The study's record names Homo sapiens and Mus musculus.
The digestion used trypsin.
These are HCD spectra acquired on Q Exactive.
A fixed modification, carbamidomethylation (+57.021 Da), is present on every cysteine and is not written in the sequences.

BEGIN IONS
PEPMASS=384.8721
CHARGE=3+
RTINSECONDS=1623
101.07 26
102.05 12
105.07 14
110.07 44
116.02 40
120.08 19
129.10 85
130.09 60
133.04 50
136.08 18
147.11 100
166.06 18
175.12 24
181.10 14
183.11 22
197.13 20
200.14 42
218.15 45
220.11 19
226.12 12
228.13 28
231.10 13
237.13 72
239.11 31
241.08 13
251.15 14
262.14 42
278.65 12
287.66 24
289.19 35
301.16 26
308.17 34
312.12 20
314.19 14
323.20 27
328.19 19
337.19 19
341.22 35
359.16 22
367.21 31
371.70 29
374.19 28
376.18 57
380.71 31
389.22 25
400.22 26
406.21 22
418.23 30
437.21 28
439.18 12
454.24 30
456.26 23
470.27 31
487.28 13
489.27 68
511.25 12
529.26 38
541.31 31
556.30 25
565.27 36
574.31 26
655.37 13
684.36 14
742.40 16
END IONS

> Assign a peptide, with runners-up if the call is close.
VHAEQVLNDK - 0.99

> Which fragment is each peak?
147.11 is y1, 129.10 is y1-18, 237.13 is b2, 489.27 is y4, 130.09 is y1-17, 376.18 is y3, 110.07 is imm. H, 262.14 is y2, 565.27 is b5, 341.22 is internal QVL, 308.17 is b3, 437.21 is b4, 101.07 is imm. Q, 359.16 is y3-17, 102.05 is imm. E

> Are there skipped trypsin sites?
It has none.

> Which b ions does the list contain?
b2, b3, b4 and b5.

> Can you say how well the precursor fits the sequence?
The deviation from the calculated m/z of 384.8718 is +0.9 ppm.